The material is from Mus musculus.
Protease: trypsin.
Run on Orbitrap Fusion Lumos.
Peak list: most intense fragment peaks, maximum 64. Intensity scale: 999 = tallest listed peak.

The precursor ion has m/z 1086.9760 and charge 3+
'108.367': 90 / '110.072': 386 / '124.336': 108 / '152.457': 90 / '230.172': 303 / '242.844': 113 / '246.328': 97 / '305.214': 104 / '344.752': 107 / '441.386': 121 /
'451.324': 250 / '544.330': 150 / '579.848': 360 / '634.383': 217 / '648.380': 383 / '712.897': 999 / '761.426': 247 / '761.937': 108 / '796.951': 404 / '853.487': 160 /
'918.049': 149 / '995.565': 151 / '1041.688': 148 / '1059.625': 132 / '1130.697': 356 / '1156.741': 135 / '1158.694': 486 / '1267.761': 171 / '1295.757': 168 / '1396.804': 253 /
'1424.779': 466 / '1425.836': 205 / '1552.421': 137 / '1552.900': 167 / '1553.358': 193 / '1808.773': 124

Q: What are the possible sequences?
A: (+304.21)-RLEAELAAHEPAIQGVLDTGK(+304.21)K(+304.21)
Conf.: almost certain

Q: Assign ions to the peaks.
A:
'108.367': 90 [?] / '110.072': 386 [immonium H] / '124.336': 108 [?] / '152.457': 90 [?] / '230.172': 303 [?] / '242.844': 113 [?] / '246.328': 97 [?] / '305.214': 104 [?] / '344.752': 107 [?] / '441.386': 121 [?] /
'451.324': 250 [y1+] / '544.330': 150 [b7++] / '579.848': 360 [b8++] / '634.383': 217 [?] / '648.380': 383 [b9++] / '712.897': 999 [b10++] / '761.426': 247 [b11++] / '761.937': 108 [?] / '796.951': 404 [b12++] / '853.487': 160 [b13++] /
'918.049': 149 [?] / '995.565': 151 [b16++] / '1041.688': 148 [y4+] / '1059.625': 132 [?] / '1130.697': 356 [a8+] / '1156.741': 135 [y5+] / '1158.694': 486 [b8+] / '1267.761': 171 [a9+] / '1295.757': 168 [b9+] / '1396.804': 253 [a10+] /
'1424.779': 466 [b10+] / '1425.836': 205 [?] / '1552.421': 137 [?] / '1552.900': 167 [?] / '1553.358': 193 [?] / '1808.773': 124 [?]

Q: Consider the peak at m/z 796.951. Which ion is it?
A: m/z 796.951, ion b12++, the first 12 residues (RLEAELAAHEPA), charge 2+.

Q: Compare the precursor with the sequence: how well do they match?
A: From the calculated m/z, 1086.9712, an error of +4.4 ppm follows.

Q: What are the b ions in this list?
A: b7, b8, b9, b10, b11, b12, b13 and b16.

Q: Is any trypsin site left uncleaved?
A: 2 (after R1 and K21).